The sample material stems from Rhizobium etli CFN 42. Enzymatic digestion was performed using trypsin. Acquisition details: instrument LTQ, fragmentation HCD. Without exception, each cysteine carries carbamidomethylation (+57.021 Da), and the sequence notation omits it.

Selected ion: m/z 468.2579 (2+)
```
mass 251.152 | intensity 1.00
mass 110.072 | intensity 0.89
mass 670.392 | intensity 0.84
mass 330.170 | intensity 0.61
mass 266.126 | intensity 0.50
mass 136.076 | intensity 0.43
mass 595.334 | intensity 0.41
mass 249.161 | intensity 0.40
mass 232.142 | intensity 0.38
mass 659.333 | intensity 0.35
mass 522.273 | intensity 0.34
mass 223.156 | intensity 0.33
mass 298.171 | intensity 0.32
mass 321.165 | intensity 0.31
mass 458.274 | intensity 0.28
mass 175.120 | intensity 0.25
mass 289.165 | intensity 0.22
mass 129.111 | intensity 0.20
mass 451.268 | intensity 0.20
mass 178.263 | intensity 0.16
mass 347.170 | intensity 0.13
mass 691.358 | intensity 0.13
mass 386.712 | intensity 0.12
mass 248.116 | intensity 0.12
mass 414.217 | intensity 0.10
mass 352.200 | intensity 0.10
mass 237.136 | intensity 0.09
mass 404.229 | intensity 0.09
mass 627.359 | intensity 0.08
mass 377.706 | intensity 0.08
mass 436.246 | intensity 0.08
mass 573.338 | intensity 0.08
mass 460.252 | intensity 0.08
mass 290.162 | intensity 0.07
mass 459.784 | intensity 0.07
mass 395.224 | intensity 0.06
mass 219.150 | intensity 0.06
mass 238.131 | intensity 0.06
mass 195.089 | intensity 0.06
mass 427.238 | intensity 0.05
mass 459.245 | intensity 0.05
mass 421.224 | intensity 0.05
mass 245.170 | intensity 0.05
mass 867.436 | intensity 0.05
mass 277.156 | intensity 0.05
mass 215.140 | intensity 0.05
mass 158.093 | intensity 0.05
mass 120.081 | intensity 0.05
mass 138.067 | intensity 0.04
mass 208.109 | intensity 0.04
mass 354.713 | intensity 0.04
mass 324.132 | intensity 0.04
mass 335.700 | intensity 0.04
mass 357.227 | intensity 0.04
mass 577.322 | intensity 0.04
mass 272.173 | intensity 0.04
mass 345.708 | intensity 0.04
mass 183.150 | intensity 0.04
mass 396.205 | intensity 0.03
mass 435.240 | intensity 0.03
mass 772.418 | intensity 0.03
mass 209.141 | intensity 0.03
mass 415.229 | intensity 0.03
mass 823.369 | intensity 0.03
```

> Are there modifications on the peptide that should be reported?
Nope.

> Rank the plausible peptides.
- AGHPLLDGR: secure

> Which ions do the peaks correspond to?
[(110.072, "imm(H)"), (158.093, "y1-17"), (175.120, "y1"), (232.142, "y2"), (238.131, "a3"), (248.116, "b3-18"), (266.126, "b3"), (335.700, "y6^2"), (347.170, "y3"), (395.224, "y7-18^2"), (404.229, "y7^2"), (460.252, "y4"), (573.338, "y5"), (670.392, "y6")]
Apparently also in the isolation window: YLHTM[Oxidation]VR [z=2] - b2 277.156, b3 414.217, y3 421.224, y4 522.273, y5 659.333, y6 772.418